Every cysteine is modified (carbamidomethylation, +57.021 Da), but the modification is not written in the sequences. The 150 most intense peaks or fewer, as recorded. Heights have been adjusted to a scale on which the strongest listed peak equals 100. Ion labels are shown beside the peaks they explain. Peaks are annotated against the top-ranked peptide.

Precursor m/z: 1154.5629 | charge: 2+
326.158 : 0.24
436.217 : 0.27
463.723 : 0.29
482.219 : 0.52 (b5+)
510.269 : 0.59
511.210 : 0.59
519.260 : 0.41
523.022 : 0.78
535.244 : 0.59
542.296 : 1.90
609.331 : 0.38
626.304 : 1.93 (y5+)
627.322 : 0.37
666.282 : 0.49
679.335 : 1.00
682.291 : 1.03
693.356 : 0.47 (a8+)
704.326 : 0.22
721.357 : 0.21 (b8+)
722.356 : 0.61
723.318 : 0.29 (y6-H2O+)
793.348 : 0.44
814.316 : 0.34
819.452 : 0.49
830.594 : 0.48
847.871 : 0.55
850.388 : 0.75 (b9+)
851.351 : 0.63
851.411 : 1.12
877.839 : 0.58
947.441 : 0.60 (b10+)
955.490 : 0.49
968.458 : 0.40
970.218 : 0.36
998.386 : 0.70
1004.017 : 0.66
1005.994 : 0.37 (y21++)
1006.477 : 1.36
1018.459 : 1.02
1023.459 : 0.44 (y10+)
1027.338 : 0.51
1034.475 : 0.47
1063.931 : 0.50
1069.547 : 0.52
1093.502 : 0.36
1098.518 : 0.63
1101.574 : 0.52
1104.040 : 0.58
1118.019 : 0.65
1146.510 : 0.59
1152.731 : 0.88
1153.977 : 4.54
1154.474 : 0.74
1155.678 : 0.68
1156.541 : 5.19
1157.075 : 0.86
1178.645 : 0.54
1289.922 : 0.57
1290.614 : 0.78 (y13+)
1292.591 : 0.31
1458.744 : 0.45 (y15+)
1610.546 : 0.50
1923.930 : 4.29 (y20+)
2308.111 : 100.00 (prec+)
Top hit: APESPPAAEPAPAVGPAGDPCPPR
Assignment confidence: low, 60%
Other candidates: other, low, 40%

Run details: Organism(s): Mus musculus. Recorded for this sample: material: sperm from caudal epididymis; time: 8 weeks old; multiplexed genotypes: Tmem232 knockout and wild type. Protein cleavage by trypsin. Source instrument: timsTOF Pro. Charge deconvolution was applied to those fragments whose charge was readable.